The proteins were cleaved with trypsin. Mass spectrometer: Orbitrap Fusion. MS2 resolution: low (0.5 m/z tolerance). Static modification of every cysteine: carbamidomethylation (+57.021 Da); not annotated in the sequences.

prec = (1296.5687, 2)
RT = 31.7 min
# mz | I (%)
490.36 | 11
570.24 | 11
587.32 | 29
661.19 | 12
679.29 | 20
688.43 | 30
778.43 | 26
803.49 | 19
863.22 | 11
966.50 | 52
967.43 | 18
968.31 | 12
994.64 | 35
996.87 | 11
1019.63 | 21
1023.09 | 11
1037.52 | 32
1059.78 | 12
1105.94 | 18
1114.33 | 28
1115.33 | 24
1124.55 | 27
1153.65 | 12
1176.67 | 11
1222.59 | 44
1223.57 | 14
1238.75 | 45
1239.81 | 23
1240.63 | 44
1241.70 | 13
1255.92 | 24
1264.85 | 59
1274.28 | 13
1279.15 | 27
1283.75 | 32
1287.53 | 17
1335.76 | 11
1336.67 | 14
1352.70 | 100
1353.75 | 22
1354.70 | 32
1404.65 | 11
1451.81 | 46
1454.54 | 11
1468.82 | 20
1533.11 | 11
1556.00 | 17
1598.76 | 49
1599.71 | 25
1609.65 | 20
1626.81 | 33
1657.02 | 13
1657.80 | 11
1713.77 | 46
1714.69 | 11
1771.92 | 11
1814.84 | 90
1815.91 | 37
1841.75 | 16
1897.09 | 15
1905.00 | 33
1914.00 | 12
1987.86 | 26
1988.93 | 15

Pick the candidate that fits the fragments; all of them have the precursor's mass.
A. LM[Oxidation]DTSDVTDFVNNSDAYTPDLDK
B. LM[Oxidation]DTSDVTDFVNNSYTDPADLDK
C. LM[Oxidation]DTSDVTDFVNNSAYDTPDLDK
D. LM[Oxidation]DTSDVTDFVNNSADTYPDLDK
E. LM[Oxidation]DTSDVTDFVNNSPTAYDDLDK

Answer: C

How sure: confident
Fragment ions: y4 (490.36), y5 (587.32), b6-H2O (661.19), b6 (679.29), y6 (688.43), b7 (778.43), y7 (803.49), y8 (966.50), y8 13C (967.43), b9 (994.64), y9-H2O (1019.63), y9 (1037.52), y10 (1124.55), b11-H2O (1222.59), b11-H2O 13C (1223.57), y11 (1238.75), y11 13C (1239.81), b11 (1240.63), b11 13C (1241.70), precursor-H2O^2+ (1287.53), b12-H2O (1336.67), y12 (1352.70), y12 13C (1353.75), b12 (1354.70), y13 (1451.81), b13 (1468.82), y14 (1598.76), y14 13C (1599.71), b15 (1626.81), y15 (1713.77), y15 13C (1714.69), b16-H2O (1771.92), y16 (1814.84), y16 13C (1815.91), b17 (1905.00), y17 (1914.00), b18-H2O (1987.86)